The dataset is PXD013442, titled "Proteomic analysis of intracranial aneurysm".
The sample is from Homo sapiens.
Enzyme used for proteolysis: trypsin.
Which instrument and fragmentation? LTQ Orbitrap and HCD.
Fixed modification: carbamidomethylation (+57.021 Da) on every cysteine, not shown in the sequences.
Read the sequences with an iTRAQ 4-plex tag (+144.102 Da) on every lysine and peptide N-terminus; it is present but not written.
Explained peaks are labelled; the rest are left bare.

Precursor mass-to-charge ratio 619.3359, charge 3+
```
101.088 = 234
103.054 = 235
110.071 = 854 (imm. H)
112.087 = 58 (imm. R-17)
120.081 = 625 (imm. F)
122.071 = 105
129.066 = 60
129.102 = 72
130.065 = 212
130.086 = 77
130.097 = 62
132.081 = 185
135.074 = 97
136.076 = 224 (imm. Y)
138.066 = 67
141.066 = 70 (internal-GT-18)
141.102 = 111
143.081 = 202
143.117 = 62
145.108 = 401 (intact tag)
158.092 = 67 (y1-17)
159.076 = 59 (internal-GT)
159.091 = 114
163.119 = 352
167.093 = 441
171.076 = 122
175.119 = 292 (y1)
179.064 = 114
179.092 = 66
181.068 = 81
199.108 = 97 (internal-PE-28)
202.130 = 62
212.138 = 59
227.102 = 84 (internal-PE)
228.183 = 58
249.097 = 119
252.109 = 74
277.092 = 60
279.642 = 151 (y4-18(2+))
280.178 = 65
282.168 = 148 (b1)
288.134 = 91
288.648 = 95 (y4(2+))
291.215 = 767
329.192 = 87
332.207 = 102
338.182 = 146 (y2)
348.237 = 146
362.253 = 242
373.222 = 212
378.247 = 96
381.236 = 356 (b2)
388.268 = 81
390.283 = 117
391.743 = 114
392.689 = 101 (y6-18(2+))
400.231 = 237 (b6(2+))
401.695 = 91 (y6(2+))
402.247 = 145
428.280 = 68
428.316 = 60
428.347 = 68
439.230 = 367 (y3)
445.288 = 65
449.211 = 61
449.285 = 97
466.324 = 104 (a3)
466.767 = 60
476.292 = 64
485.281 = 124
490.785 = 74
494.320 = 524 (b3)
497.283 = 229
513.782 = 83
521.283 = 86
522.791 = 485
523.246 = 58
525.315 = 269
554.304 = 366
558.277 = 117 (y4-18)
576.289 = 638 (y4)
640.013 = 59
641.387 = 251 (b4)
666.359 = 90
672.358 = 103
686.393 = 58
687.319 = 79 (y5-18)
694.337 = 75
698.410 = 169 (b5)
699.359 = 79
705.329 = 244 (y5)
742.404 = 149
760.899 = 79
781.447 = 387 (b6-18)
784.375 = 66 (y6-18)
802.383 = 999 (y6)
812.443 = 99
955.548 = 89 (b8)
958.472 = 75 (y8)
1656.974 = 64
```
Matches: {"HVLFGTVGVPEHTYR": "near certain"}
Modified residues: only the fixed ones; Chemical formula: C83[13C]3H130N23[15N]O22; Calculated mass: 1854.9863 Da; Bond coverage: 14 of 14; Protein match: Thy-1 membrane glycoprotein (THY1, P04216); Species: Homo sapiens; Residues whose order the peaks leave open: none